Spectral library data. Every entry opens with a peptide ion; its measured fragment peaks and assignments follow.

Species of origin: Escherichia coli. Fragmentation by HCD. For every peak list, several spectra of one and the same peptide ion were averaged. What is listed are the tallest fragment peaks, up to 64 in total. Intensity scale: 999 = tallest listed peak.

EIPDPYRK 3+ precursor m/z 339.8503
101.071 35
102.055 49 a1
110.071 101
120.081 181
129.066 285
129.102 213 y1-H2O
130.086 53 y1-NH3
136.076 59 immonium Y
141.066 32
141.102 42
143.118 44
147.113 83 y1
167.081 27
168.077 27
169.133 33
170.117 34
173.128 54
175.119 99
177.102 46
185.092 387
197.128 843
199.107 60
201.123 34
214.090 49
215.139 357 a2
225.123 52 b2-H2O
227.102 190
229.117 35
240.134 68
243.133 30 b2
259.141 102 y6^3+
262.151 67
274.187 30
275.208 54
281.160 46
282.168 410 y4^2+
285.134 89
299.171 25
324.161 35
333.188 102
338.182 34
342.998 47
359.028 606
368.171 26
386.181 41
386.239 53
388.207 269 y6^2+
394.244 34
404.252 65
417.224 33 int PYR
435.234 243
461.246 30
466.276 122 y3
477.281 33
478.276 26
503.319 52
518.267 116
532.245 41 int DPYR
546.305 45 y4-NH3
550.255 36
563.329 999 y4
604.365 61
631.351 80
678.356 186 y5
Probability correct: 99%